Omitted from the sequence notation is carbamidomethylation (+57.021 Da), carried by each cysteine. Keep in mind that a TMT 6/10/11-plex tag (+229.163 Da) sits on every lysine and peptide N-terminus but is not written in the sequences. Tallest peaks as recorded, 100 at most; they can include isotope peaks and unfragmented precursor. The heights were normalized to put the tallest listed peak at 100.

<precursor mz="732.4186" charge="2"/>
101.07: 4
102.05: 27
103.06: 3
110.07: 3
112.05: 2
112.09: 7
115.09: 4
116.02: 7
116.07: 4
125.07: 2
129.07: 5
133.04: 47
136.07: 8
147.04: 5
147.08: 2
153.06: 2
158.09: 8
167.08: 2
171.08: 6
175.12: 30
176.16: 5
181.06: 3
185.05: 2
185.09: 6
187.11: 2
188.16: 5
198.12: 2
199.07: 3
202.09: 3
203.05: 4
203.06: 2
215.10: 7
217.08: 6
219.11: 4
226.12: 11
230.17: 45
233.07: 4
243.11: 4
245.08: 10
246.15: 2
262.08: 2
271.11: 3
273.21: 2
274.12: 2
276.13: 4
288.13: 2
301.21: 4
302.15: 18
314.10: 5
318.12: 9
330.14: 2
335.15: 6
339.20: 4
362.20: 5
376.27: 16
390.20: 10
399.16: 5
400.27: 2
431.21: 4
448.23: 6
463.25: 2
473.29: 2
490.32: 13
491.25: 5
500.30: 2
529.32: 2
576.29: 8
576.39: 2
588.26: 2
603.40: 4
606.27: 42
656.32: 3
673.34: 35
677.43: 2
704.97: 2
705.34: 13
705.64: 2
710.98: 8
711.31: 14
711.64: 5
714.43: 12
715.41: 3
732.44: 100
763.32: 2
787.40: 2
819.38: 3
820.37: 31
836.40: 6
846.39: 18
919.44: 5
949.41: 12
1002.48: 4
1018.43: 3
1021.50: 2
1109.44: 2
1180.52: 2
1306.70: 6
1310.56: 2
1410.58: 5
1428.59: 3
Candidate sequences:
  AVEEETSIK	90%
Chemical formula: C58[13C]8H112N12[15N]2O22 | Calculated monoisotopic mass: 1462.8285 Da | Precursor error: -4.0 ppm | Explained intensity: 13% | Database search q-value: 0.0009 | Source protein: Integrin alpha-2 domain-containing protein (NEMVEDRAFT_v1g238305, A7RHH6) | Residues: 1106-1114 | Measured neutral mass: 1462.823 Da
Peak annotations: imm(E) = 102.05; imm(E) M+1 = 103.06; whole tag = 230.17; a1 = 273.21; b1 = 301.21; y1 = 376.27; b2 = 400.27; b3 = 529.32; y3 = 576.39; y4 = 677.43; b5 = 787.40

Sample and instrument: The sample analysed here came from Nematostella vectensis. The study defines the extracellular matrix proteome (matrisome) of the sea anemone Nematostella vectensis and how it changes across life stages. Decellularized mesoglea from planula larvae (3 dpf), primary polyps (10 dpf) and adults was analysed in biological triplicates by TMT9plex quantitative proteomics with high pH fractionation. Sample conditions: material: decellularized mesoglea (extracellular matrix). The peptides come from proteins digested with trypsin. Analysis was carried out on Q Exactive.